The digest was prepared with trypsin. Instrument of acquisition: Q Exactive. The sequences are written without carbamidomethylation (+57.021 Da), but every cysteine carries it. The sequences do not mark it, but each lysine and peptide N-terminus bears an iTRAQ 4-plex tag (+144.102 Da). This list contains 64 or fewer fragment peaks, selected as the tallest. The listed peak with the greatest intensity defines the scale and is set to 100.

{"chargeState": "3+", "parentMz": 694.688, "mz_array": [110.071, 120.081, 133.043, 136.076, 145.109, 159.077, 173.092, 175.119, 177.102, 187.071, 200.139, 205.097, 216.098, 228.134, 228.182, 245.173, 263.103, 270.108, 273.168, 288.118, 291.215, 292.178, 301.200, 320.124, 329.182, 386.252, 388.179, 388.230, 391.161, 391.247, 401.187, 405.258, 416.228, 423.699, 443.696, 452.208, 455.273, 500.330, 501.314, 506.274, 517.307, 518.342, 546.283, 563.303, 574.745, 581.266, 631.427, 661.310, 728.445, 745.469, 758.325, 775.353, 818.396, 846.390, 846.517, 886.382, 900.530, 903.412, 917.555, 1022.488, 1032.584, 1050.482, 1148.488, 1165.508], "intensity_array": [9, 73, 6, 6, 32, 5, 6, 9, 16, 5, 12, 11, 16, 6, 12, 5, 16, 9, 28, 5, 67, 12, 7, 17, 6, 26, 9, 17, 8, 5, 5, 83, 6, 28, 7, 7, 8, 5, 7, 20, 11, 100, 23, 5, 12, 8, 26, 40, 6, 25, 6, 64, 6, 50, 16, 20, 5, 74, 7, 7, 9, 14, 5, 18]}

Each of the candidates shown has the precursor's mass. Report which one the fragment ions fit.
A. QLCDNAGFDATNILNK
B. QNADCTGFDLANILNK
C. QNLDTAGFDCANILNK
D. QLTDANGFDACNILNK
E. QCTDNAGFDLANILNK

Choice A (QLCDNAGFDATNILNK). How many b and y ions does each candidate match? 17 for A, 6 for B, 7 for C, 8 for D and 6 for E.

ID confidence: firm
Labelled peaks: 518.342: y3 | 405.258: y2 | 903.412: b7 | 120.081: immonium F | 291.215: y1 | 775.353: b5 | 846.390: b6 | 661.310: b4 | 145.109: cleaved tag | 273.168: b1 | 386.252: b2 | 631.427: y4 | 745.469: y5 | 546.283: b3 | 886.382: b7-NH3 | 1165.508: b9 | 388.230: y2-NH3 | 320.124: internal GFD | 263.103: internal FD | 177.102: internal GF-CO | 216.098: internal TN | 846.517: y6 | 1050.482: b8 | 200.139: internal NI-CO | 205.097: internal GF | 270.108: internal DAT-H2O | 1032.584: y8 | 391.161: internal AGFD | 1022.488: a8 | 917.555: y7 | 501.314: y3-NH3 | 818.396: a6 | 173.092: internal AT | 228.134: internal NI | 758.325: b5-NH3 | 329.182: internal TNI | 133.043: immonium C(cam) | 728.445: y5-NH3 | 1148.488: b9-NH3 | 159.077: internal DA-CO | 187.071: internal DA | 245.173: a1 | 900.530: y7-NH3 | 288.118: internal DAT | 500.330: y3-H2O